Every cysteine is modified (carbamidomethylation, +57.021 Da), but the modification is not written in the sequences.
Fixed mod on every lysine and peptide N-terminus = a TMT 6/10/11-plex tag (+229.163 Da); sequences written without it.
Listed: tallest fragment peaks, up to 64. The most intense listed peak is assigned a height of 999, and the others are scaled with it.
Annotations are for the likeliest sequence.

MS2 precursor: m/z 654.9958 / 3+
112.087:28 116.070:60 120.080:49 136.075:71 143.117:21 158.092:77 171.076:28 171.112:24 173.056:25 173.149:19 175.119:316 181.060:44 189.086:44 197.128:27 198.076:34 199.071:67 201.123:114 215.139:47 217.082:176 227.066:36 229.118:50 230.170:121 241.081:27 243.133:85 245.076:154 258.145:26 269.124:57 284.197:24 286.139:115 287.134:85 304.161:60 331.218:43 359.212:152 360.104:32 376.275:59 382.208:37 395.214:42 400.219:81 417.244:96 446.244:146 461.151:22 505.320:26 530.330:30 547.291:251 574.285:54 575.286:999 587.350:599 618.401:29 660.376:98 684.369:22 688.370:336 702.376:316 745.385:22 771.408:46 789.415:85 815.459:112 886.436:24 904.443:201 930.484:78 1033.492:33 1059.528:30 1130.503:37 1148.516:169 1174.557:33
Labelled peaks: 175.119: y1 +R, 304.161: y2 +E, 417.244: y3 +L, 530.330: y4 +I, 587.350: y5 +G, 702.376: y6 +D, 815.459: y7 +I, 930.484: y8 +D, 1059.528: y9 +E, 1174.557: y10 +D, 359.212: b1 +E, 446.244: b2 +S, 575.286: b3 +E, 688.370: b4 +I, 789.415: b5 +T, 904.443: b6 +D, 1033.492: b7 +E, 1148.516: b8 +D, 158.092: y1-NH3, 287.134: y2-NH3, 400.219: y3-NH3, 684.369: y6-H2O, 771.408: b5-H2O, 886.436: b6-H2O, 1130.503: b8-H2O, 331.218: a1, 547.291: a3, 660.376: a4, 143.117: int(GI-CO), 171.112: int(GI), 173.056: int(DG), 189.086: int(SE-CO), 197.128: int(IT-H2O), 199.071: int(SE-H2O), 201.123: int(DI-CO), 215.139: int(IT), 217.082: int(SE), 227.066: int(DE-H2O), 229.118: int(DI), 243.133: int(EI), 245.076: int(DE), 284.197: int(GIL), 286.139: int(IDG), 360.104: int(DED), 461.151: int(TDED), 112.087: imm R-NH3, 230.170: whole tag
Rank 1: ESEITDEDIDGILER (prob. 99%)
Modifications: only the fixed ones; Calculated monoisotopic mass: 1961.9632 Da; Precursor mass error: +1.2 ppm; Bonds covered: 14 of 14; From protein: SWI/SNF-related matrix-associated actin-dependent regulator of chromatin subfamily A member 5 (SMARCA5, O60264); Residues: 666-680; Species: Homo sapiens; Order not shown by the fragments: none

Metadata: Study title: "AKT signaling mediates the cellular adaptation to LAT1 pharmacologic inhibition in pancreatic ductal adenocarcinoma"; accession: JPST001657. The sample analysed here came from Homo sapiens. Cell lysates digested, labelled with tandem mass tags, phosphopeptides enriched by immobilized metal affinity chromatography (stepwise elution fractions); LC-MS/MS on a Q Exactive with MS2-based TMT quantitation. Conditions of this sample: strain: MIA PaCa-2; material: cells. Proteins were subjected to digestion with trypsin. Acquisition was done on Q Exactive.